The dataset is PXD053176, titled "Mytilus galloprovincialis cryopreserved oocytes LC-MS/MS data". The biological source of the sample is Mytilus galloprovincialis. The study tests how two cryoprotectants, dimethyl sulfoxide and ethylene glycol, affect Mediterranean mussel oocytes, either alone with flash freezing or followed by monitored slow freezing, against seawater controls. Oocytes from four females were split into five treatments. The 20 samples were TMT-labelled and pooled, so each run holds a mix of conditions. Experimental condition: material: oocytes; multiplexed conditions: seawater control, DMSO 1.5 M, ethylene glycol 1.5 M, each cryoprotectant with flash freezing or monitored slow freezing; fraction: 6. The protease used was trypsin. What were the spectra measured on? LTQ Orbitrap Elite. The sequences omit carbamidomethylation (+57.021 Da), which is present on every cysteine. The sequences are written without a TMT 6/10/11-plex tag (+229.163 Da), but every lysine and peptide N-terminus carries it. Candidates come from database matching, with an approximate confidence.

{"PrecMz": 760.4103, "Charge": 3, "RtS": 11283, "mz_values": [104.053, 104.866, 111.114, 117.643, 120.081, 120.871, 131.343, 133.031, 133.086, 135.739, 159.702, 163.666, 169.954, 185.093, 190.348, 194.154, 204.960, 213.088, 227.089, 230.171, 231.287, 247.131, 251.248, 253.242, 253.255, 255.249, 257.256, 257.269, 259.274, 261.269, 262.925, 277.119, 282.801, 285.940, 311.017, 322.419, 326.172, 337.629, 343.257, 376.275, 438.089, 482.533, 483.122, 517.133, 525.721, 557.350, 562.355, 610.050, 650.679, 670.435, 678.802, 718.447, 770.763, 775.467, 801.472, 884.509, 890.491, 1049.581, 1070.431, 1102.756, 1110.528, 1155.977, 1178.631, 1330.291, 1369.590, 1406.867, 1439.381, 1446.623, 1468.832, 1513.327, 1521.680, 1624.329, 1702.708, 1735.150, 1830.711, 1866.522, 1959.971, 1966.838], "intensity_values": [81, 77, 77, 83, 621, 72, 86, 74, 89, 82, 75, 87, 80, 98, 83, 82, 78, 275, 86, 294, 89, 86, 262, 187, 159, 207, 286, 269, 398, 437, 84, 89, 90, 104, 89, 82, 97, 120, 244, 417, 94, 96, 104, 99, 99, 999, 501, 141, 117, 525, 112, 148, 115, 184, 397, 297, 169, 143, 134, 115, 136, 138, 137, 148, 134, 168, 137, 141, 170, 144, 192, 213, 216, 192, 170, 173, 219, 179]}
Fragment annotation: 376.275 is y1 +K, 562.355 is y2 +W, 718.447 is y4 +GV, 775.467 is y5 +G, 890.491 is y6 +D, 343.257 is b1 +L, 557.350 is b3 +VD, 670.435 is b4 +L, 801.472 is b5 +M, 1049.581 is b7 +TF, 1178.631 is b8 +E, 884.509 is b6-H2O, 104.053 is imm. M, 120.081 is imm. F, 230.171 is cleaved tag
Proposed peptide: LVDLMTFENPDGGVWK
Match confidence: confident
Modified residues: only the fixed ones; Elemental formula: C99[13C]8H165N21[15N]2O29S; Share of listed intensity explained: 37%; Bonds covered: 11 of 15; Protein match: Alpha-mannosidase (MGAL_10B082216, A0A8B6DBK2); Position in protein: 164-179; Measured neutral mass: 2278.209 Da